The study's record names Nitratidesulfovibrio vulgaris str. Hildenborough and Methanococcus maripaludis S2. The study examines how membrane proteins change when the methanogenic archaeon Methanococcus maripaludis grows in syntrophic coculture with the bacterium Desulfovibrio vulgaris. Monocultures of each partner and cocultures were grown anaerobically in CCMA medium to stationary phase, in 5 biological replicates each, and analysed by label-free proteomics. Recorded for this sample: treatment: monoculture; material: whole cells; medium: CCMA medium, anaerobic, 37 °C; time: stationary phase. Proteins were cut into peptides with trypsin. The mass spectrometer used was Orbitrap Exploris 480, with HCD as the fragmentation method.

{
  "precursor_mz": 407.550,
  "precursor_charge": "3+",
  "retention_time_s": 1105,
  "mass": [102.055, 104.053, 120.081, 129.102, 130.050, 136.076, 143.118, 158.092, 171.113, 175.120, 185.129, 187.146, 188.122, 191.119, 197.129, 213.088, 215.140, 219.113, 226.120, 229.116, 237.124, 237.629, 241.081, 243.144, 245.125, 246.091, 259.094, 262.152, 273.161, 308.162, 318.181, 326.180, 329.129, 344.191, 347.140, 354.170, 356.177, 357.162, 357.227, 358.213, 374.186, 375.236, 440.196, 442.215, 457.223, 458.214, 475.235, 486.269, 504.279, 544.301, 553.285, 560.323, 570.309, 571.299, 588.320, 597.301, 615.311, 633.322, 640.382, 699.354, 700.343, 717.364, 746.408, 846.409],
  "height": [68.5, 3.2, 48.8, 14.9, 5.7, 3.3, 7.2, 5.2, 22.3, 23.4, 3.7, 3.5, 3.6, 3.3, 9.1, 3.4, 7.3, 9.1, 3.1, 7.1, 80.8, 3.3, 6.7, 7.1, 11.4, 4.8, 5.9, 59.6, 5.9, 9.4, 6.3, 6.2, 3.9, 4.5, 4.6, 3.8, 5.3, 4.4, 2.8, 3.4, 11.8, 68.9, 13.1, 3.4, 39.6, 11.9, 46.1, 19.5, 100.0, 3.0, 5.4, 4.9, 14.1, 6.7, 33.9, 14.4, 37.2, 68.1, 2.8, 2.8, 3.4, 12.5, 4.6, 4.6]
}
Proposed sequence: KNMTLEELSR (0.50); or KNMTIEELSR (0.50)
The I/L forms fit the peaks equally well.
Observed mass: 1219.628 Da
Annotated peaks under the best match: 102.055: imm(E), 104.053: imm(M), 158.092: y1-NH3+, 175.120: y1+, 187.146: int TL-CO, 188.122: y3++, 197.129: int TL-H2O, 215.140: int TL, 226.120: b2-NH3+, 229.116: b4-H2O++, 241.081: int EE-H2O, 243.144: b2+, 245.125: y2-NH3+, 246.091: int NM, 259.094: int EE, 262.152: y2+, 308.162: y5-H2O++, 329.129: int NMT-H2O, 347.140: int NMT, 356.177: b3-H2O+, 357.162: b3-NH3+, 357.227: y3-H2O+, 358.213: y3-NH3+, 374.186: b3+, 375.236: y3+, 457.223: b4-H2O+, 475.235: b4+, 486.269: y4-H2O+, 504.279: y4+, 560.323: a5+, 570.309: b5-H2O+, 588.320: b5+, 615.311: y5-H2O+, 633.322: y5+, 699.354: b6-H2O+, 717.364: b6+, 746.408: y6+, 846.409: b7+